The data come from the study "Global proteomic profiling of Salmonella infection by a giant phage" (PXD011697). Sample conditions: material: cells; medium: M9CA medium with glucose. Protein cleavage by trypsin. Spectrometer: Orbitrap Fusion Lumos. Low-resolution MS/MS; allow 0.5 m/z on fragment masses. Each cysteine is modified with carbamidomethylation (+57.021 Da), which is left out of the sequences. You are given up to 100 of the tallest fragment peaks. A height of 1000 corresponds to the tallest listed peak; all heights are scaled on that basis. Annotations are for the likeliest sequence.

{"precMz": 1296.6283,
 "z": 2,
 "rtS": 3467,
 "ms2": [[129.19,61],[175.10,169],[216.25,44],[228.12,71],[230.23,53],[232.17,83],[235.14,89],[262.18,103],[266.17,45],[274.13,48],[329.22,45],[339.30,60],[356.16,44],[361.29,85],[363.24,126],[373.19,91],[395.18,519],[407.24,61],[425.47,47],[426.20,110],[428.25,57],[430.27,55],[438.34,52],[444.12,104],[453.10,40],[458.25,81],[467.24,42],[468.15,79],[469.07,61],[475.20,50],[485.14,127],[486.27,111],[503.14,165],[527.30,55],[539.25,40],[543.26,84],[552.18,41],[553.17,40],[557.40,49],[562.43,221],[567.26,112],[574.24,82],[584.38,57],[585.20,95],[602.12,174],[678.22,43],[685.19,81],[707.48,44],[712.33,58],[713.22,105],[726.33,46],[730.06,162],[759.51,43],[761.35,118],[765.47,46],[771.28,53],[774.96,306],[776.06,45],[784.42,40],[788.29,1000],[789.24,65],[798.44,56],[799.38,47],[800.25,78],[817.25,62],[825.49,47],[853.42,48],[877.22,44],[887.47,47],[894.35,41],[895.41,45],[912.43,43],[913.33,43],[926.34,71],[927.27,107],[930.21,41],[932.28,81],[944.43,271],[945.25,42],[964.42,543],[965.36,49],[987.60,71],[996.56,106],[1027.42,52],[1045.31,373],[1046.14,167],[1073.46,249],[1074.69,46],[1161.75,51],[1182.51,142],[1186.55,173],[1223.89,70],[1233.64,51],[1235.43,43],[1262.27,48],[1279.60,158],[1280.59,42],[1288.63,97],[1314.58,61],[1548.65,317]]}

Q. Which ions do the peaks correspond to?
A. 175.10 [y1], 262.18 [y2], 361.29 [y3], 475.20 [y4], 562.43 [y5], 788.29 [y7], 887.47 [y8], 944.43 [y9], 1073.46 [y10], 1186.55 [y11], 1314.58 [y12], 726.33 [y13++], 1548.65 [y14], 774.96 [y14++], 932.28 [y17++], 996.56 [y18++], 1182.51 [y22++], 373.19 [b4], 458.25 [y4-NH3], 771.28 [y7-NH3], 926.34 [y9-H2O], 356.16 [b4-NH3], 485.14 [b5-NH3], 712.33 [b7-NH3], 912.43 [b9-NH3], 1027.42 [b10-NH3], 789.24 [y7 isotope], 945.25 [y9 isotope]

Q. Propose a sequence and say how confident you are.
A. NNGSEVQSLDPHKIEGVPESNVSR, 0.90